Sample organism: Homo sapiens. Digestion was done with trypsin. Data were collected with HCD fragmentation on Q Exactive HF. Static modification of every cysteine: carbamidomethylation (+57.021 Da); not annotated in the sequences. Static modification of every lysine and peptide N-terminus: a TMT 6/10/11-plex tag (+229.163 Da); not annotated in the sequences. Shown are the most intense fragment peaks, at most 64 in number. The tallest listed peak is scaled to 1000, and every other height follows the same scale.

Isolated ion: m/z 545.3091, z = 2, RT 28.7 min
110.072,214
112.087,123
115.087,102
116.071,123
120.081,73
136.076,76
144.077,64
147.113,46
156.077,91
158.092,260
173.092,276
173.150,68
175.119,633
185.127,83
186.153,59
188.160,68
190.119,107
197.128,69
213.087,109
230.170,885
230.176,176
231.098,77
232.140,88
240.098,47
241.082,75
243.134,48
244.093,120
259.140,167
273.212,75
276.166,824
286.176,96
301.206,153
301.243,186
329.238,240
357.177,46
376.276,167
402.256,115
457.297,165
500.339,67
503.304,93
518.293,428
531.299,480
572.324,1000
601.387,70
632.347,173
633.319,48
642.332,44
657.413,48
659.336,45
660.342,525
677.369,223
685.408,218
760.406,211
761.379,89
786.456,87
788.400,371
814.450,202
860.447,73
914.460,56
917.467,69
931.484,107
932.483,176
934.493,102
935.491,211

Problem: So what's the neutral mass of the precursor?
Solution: Taking the proton mass 1.00728 off the m/z and then multiplying by 2 gives 1088.604 Da.

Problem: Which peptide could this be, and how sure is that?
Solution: VQDLETR (confidence 99%)

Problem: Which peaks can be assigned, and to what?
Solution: R-NH3 immonium (112.087), y1-NH3 (158.092), y1 (175.119), whole tag (230.170), y2-NH3 (259.140), y2 (276.166), a1 (301.243), b1 (329.238), int(QDL) (357.177), b2 (457.297), y4 (518.293), b3 (572.324), y5 (633.319), a4 (657.413), b4 (685.408), y6 (761.379), a5 (786.456), b5 (814.450)